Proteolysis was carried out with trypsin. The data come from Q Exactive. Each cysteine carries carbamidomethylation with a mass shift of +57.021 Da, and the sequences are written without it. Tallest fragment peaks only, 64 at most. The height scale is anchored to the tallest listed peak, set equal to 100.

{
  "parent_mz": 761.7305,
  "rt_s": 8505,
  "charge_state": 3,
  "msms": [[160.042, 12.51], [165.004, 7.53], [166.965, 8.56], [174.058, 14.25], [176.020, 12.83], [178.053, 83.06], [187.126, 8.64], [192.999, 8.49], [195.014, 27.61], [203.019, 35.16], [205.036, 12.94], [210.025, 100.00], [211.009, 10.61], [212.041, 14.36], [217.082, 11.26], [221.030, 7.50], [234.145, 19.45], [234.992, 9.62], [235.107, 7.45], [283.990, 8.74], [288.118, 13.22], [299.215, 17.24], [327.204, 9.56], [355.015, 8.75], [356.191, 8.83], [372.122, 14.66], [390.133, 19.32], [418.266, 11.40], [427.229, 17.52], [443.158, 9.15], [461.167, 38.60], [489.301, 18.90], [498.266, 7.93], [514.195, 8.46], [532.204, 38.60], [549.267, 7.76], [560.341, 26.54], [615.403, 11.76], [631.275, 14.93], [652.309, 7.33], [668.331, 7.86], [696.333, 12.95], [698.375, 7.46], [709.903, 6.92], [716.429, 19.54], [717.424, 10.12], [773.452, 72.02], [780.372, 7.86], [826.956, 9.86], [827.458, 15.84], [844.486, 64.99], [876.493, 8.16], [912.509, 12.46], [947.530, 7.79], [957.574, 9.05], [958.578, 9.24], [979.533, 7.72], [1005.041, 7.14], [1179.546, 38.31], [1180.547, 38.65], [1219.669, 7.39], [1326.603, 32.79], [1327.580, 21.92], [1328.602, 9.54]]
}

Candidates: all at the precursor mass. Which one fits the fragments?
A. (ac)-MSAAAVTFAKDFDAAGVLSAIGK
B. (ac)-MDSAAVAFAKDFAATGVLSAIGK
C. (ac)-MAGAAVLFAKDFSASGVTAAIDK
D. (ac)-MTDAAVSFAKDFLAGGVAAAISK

D, (ac)-MTDAAVSFAKDFLAGGVAAAISK.

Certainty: very strong
Interpreted peaks: 174.058 b1 | 217.082 int(TD) | 234.145 y2 | 235.107 int(SF) | 288.118 int(TDA) | 327.204 int(AAAI) | 372.122 b3-H2O | 390.133 b3 | 418.266 y4 | 443.158 b4-H2O | 461.167 b4 | 489.301 y5 | 514.195 b5-H2O | 532.204 b5 | 560.341 y6 | 631.275 b6 | 709.903 y15^2 | 716.429 y8 | 773.452 y9 | 826.956 y17^2 | 827.458 y10-NH3 | 844.486 y10 | 876.493 y18^2 | 947.530 y20^2 | 957.574 y11 | 958.578 y11 iso1 | 1005.041 y21^2 | 1179.546 b11 | 1180.547 b11 iso1 | 1219.669 y13 | 1326.603 b12